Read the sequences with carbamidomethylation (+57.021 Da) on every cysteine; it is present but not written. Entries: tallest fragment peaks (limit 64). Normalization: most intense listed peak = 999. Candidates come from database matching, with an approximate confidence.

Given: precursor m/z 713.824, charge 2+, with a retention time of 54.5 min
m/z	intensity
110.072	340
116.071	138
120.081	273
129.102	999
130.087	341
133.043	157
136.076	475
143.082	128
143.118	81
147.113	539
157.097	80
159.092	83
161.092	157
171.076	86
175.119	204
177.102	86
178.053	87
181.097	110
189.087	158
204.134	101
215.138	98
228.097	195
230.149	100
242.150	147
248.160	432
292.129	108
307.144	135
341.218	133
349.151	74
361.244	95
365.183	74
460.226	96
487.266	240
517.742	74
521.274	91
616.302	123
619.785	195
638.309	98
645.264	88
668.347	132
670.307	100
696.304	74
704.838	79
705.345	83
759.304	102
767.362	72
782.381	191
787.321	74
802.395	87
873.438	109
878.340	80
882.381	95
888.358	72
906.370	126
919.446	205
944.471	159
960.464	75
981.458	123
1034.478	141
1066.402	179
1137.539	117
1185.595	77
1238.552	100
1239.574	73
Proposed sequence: STGFDHNFCITK
Confidence: very high
Modified residues: only the fixed ones; Backbone bonds with an ion: 10 of 11; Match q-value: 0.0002; Protein's organism: Tenebrio molitor; Stretches of unproven order: G3-F4
Matched peaks:
mz,ion
147.113,y1
248.160,y2
361.244,y3
521.274,y4
668.347,y5
782.381,y6
919.446,y7
460.226,y7^2+
1034.478,y8
517.742,y8^2+
1238.552,y10
619.785,y10^2+
670.307,y11^2+
189.087,b2
645.264,b6
759.304,b7
906.370,b8
1066.402,b9
129.102,y1-H2O
130.087,y1-NH3
230.149,y2-H2O
171.076,b2-H2O
228.097,b3-H2O
888.358,b8-H2O
161.092,a2
215.138,internal-IT
110.072,Imm-H
120.081,Imm-F
133.043,Imm-C(cam)

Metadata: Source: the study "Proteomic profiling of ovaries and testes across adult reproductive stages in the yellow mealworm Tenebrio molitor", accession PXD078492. The sample is from Tenebrio molitor. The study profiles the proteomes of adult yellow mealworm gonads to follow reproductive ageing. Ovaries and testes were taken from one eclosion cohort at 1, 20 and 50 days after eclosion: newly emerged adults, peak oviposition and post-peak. The sample: material: ovary; time: 1 days post-eclosion. Enzymatic digestion was performed using trypsin. Which instrument and fragmentation? Q Exactive HF and HCD.